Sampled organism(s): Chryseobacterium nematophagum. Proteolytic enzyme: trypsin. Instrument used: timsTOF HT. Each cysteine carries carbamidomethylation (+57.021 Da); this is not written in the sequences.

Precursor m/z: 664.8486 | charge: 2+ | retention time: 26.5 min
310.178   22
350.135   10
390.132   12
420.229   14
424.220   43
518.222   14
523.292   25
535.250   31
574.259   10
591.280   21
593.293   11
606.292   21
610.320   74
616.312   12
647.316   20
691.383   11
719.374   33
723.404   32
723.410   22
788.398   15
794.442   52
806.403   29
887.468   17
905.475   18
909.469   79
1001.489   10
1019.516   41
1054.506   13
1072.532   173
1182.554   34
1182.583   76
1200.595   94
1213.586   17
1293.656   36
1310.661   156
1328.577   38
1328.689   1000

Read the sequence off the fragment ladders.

From precursor m/z 664.8486 and charge 2+, the neutral mass comes to 1327.683 Da.

In the y series, reading runs from the C-terminus and begins at water plus a proton (19.018):
y2 310.178: +291.160 = a gap (could be K + Y, in either order)
y3 424.220: +114.042 = N
y4 523.292: +99.072 = V
y5 610.320: +87.028 = S
y6 723.404: +113.084 = L/I
y7 794.442: +71.038 = A
y8 909.469: +115.027 = D
y9 1072.532: +163.063 = Y
y10 1200.595: +128.063 = Q
Whole peptide (MH+) minus the last y ion: 128.09 = K

Reading the b ions from the N-terminus, with a proton (1.007) as the start:
b? 420.229: +419.222 = a gap that this step does not resolve
b? 535.250: +115.021 = D
b? 606.292: +71.042 = A
b? 719.374: +113.082 = L/I
b? 806.403: +87.029 = S
b? 905.475: +99.072 = V
b? 1019.516: +114.041 = N
b? 1182.583: +163.067 = Y
Difference between MH+ less water and the last b ion: 128.10 = K

With a calculated mass of 1327.677 Da, KQYDALSVNYK is the matched peptide. Caveat: nothing in these steps tells L from I.

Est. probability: 99%
Ion assignments: 310.178 y2 +YK | 424.220 y3 +N | 523.292 y4 +V | 610.320 y5 +S | 723.404 y6 +L | 794.442 y7 +A | 909.469 y8 +D | 1072.532 y9 +Y | 1200.595 y10 +Q | 420.229 b3 +KQY | 535.250 b4 +D | 606.292 b5 +A | 719.374 b6 +L | 806.403 b7 +S | 905.475 b8 +V | 1019.516 b9 +N | 1182.583 b10 +Y | 593.293 y5-NH3 | 518.222 b4-NH3 | 788.398 b7-H2O | 887.468 b8-H2O | 691.383 a6 | 1328.689 parent | 350.135 YDA internal